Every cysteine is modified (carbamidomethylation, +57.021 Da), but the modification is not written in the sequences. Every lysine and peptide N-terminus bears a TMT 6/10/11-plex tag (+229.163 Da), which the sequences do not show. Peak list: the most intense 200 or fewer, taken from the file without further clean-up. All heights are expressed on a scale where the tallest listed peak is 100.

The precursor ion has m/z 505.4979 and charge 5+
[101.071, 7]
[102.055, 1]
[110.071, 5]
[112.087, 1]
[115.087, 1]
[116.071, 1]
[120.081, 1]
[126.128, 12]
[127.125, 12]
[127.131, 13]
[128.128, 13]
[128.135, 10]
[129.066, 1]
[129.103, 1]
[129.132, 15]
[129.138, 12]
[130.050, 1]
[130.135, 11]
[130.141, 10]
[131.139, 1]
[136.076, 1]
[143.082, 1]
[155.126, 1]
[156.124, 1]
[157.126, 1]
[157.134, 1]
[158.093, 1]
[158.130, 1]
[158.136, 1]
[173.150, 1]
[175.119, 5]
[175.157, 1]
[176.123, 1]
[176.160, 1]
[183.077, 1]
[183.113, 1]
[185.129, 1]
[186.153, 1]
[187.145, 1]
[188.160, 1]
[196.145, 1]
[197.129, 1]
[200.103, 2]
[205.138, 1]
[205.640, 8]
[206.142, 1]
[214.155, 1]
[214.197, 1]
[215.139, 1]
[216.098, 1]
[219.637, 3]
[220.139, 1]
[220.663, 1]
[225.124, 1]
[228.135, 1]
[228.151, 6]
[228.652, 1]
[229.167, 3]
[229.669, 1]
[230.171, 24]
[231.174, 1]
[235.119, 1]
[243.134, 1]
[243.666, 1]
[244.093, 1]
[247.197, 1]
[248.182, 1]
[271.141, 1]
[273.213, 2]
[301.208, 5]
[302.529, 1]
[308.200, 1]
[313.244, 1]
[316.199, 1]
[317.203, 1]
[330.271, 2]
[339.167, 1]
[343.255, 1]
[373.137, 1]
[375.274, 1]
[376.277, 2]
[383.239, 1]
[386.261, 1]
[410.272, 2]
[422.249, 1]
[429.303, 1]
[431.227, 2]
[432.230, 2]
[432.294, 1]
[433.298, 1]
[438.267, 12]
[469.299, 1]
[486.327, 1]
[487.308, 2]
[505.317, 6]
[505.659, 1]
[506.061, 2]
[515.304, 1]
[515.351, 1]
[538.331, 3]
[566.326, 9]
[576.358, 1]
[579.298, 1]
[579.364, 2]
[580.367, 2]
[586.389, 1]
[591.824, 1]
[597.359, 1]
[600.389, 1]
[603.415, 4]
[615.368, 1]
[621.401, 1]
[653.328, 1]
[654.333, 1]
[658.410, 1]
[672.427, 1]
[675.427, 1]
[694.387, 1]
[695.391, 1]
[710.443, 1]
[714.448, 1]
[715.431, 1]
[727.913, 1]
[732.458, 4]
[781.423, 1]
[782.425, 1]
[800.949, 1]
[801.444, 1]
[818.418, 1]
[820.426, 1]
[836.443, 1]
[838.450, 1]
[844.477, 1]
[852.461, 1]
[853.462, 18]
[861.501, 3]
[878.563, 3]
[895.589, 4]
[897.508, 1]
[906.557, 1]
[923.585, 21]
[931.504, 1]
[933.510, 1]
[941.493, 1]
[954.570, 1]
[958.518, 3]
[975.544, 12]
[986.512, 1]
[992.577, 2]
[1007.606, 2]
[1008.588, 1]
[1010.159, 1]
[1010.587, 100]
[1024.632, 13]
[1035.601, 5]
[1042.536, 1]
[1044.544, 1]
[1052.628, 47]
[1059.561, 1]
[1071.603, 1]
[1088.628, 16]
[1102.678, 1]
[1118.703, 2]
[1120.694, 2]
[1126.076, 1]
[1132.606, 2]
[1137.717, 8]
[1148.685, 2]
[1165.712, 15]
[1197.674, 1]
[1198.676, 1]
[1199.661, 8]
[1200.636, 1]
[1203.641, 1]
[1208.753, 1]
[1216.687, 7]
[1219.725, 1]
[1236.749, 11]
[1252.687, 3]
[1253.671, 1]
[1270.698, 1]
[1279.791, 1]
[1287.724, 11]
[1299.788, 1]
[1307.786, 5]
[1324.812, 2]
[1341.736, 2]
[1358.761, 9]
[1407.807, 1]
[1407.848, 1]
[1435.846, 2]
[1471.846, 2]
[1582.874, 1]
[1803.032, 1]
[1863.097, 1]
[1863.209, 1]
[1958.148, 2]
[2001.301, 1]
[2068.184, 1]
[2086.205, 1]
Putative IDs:
#1 AHQKELAAQLNEEAKR (prob. 99%)
Molecular formula: C101[13C]12H190N29[15N]3O32 | Monoisotopic mass: 2522.4538 Da | Precursor mass error: -0.3 ppm | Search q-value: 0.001 | From protein: FACT complex subunit SPT16 (SUPT16H, Q9Y5B9) | Species: Homo sapiens | Stretches of unproven order: A14-K15
Annotation: 101.07 is Q immonium; 102.06 is E immonium; 110.07 is H immonium; 112.09 is R-NH3 immonium; 115.09 is internal-AA-CO; 126.13 is reporter ion; 127.13 is reporter ion; 127.13 is reporter ion; 128.13 is reporter ion; 128.14 is reporter ion; 129.13 is reporter ion; 129.14 is reporter ion; 130.14 is reporter ion; 130.14 is reporter ion; 131.14 is reporter ion; 143.08 is internal-AA; 157.13 is internal-LA-CO; 158.09 is y1-NH3; 175.12 is y1; 176.12 is y1 M+1; 185.13 is internal-LA; 200.10 is internal-AQ; 215.14 is internal-EL-CO; 216.10 is internal-NE-CO; 219.64 is b2^2; 220.14 is b2^2 M+1; 225.12 is internal-EL-H2O; 228.14 is internal-LN; 230.17 is cleaved tag; 231.17 is cleaved tag M+1; 243.13 is internal-EL; 244.09 is internal-NE; 271.14 is internal-AAQ; 273.21 is a1; 301.21 is b1; 373.14 is internal-NEE; 410.27 is a2; 422.25 is y5-H2O^2; 429.30 is internal-AK; 438.27 is b2; 469.30 is internal-KE-H2O; 486.33 is internal-QK; 487.31 is internal-KE; 515.35 is y2-NH3; 538.33 is a3; 566.33 is b3; 586.39 is y3-NH3; 597.36 is internal-QKE-H2O; 600.39 is internal-KEL; 603.42 is y3; 615.37 is internal-QKE; 714.45 is y4-H2O; 715.43 is y4-NH3; 727.91 is y11-NH3^2; 732.46 is y4; 800.95 is y12^2; 801.44 is y12^2 M+1; 844.48 is y5-NH3; 861.50 is y5; 895.59 is a4; 906.56 is b4-NH3; 923.59 is b4; 958.52 is y6-NH3; 975.54 is y6; 1024.63 is a5; 1035.60 is b5-NH3; 1052.63 is b5; 1071.60 is y7-NH3; 1088.63 is y7; 1137.72 is a6; 1148.69 is b6-NH3; 1165.71 is b6; 1199.66 is y8-NH3; 1208.75 is a7; 1216.69 is y8; 1219.73 is b7-NH3; 1236.75 is b7; 1270.70 is y9-NH3; 1279.79 is a8; 1287.72 is y9; 1307.79 is b8; 1341.74 is y10-NH3; 1358.76 is y10; 1407.85 is a9; 1435.85 is b9; 1471.85 is y11; 1582.87 is y12-H2O; 1958.15 is y13; 2068.18 is y14-H2O; 2086.21 is y14

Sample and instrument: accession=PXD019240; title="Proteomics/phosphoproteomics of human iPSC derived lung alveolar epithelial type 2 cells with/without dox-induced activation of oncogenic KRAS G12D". Taxon: Homo sapiens. Digest: trypsin. The experiment used Q Exactive HF-X as its mass spectrometer. Fragments with a clear isotope pattern were recalculated as singly charged ions.